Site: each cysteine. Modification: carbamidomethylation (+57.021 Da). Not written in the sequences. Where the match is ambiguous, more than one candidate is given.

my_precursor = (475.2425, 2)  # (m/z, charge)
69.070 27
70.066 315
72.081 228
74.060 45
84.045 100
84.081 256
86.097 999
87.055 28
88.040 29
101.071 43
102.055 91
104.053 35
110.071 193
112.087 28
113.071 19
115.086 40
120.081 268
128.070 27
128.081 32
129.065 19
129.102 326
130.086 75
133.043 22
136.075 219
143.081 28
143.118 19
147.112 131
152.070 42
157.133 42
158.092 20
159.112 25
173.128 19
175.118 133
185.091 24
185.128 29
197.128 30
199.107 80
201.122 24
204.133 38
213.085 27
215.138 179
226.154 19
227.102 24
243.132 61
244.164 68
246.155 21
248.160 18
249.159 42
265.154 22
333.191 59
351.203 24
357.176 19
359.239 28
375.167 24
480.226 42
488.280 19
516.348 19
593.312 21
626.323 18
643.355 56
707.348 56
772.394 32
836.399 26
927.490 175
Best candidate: LENIM[Oxidation]WK
Est. probability: 50%
Lower-ranked matches: LENLM[Oxidation]WK - 50%
The I/L forms fit the peaks equally well.
Observed mass: 948.470 Da
Peaks accounted for for the leading candidate: 147.112 [y(1)] | 333.191 [y(2)] | 480.226 [y(3)] | 593.312 [y(4)] | 707.348 [y(5)] | 836.399 [y(6)] | 243.132 [b(2)] | 357.176 [b(3)] | 129.102 [y(1)-H2O] | 130.086 [y(1)-NH3] | 643.355 [y(5)-CH4SO] | 772.394 [y(6)-CH4SO] | 215.138 [a(2)] | 375.167 [internal NIM[Oxidation]] | 84.045 [imm E-H2O] | 84.081 [imm K-NH3] | 86.097 [imm L/I] | 87.055 [imm N] | 102.055 [imm E] | 104.053 [imm M]

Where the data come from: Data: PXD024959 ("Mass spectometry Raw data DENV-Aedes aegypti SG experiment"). The study covers Aedes aegypti and Dengue virus. Enzyme: trypsin.